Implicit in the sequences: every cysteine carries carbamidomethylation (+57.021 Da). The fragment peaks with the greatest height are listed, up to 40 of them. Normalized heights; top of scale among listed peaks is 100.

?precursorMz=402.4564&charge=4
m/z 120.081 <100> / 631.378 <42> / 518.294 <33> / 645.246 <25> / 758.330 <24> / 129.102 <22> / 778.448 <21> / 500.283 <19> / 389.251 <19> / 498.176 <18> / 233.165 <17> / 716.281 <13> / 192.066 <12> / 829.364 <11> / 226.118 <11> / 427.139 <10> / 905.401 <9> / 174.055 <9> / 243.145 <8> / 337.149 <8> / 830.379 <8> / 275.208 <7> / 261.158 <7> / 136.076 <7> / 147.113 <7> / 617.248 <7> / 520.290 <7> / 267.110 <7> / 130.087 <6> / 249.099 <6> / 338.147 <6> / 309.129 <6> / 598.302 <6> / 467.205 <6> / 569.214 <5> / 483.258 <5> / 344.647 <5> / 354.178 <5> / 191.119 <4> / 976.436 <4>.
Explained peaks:
immonium F	120.08
y1-H2O	129.10
y1-NH3	130.09
y1	147.11
internal-FL-CO	233.17
internal-NK	243.15
internal-EH-H2O	249.10
internal-FL	261.16
internal-EH	267.11
y2	275.21
internal-EHA	338.15
y3	389.25
internal-CEH	427.14
b4	498.18
y4-H2O	500.28
y4	518.29
b5	569.21
y5	631.38
b6	716.28
y6	778.45
b7	829.36
b8	976.44
Candidates:
- ACEHAFLFLENKK (prob. 99%)
PTMs: only the fixed ones
Intensity explained: 71%
Backbone bonds with an ion: 9 of 12

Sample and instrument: Sample details: organism: Helicobacter pylori. Proteolysis was carried out with trypsin.